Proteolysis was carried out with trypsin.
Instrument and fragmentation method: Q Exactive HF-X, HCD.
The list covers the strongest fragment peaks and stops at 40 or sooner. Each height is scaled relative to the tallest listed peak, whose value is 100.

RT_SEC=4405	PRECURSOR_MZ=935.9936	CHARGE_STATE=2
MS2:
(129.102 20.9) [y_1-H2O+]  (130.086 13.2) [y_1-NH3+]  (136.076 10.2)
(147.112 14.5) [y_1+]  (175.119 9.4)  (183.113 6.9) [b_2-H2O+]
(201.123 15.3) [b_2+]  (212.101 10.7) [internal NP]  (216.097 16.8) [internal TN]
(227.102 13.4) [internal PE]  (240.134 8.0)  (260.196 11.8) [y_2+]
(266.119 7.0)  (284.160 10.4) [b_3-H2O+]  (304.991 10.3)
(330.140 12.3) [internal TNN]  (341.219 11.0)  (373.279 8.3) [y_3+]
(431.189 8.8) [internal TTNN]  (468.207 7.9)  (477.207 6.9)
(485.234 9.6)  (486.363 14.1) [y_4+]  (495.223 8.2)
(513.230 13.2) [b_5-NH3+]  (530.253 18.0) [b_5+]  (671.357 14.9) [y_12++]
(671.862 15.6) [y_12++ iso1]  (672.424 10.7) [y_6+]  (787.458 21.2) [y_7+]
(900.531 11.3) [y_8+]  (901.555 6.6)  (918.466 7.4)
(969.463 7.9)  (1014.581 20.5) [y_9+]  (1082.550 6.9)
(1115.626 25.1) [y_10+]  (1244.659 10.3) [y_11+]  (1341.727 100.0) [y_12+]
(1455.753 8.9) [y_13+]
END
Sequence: VTTNNPETNIDADLLLK
Confidence in the match: high, 99%
Chemical formula: C80H135N21O30
Monoisotopic mass: 1869.9684 Da
Error: +2.3 ppm
Explained intensity: 79%
Cleavages seen: 13 of 16
Neutral mass: 1869.973 Da